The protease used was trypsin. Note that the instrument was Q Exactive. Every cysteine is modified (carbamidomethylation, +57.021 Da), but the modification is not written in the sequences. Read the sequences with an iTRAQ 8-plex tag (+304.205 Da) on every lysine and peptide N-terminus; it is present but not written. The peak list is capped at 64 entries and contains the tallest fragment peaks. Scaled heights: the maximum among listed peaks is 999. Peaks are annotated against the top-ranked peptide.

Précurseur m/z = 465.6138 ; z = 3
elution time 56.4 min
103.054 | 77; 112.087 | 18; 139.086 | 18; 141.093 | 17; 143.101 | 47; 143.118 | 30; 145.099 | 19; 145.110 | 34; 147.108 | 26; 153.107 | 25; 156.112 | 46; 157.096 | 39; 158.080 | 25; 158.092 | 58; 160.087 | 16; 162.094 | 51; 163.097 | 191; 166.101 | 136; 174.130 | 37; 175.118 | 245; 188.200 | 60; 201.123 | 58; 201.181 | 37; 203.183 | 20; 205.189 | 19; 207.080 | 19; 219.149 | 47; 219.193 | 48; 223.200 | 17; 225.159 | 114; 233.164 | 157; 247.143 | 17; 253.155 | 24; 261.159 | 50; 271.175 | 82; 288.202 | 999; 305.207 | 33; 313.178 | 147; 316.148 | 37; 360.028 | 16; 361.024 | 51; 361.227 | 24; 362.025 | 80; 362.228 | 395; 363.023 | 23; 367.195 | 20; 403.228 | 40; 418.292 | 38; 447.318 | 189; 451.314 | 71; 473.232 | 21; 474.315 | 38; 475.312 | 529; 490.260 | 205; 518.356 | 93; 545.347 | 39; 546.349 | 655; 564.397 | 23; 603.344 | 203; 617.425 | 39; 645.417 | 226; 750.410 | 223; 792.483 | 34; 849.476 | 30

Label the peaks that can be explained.
ion	m/z
y1 +R	175.118
y2 +I	288.202
y3 +D	403.228
y4 +S	490.260
y5 +I	603.344
y6 +F	750.410
y7 +V	849.476
b1 +G	362.228
b2 +L	475.312
b3 +A	546.349
b4 +V	645.417
b5 +F	792.483
y1-NH3	158.092
y2-NH3	271.175
y4-NH3	473.232
y6-NH3++	367.195
a2	447.318
a3	518.356
a4	617.425
IS internal	201.123
VF-CO internal	219.149
FI-CO internal	233.164
VF internal	247.143
FI internal	261.159
ISD internal	316.148
immonium R-NH3	112.087

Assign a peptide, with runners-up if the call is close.
GLAVFISDIR, confident, 99%

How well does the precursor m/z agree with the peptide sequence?
The computed m/z is 465.6151; the error is therefore -2.9 ppm.

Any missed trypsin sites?
No missed sites.

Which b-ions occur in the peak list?
b1, b2, b3, b4 and b5.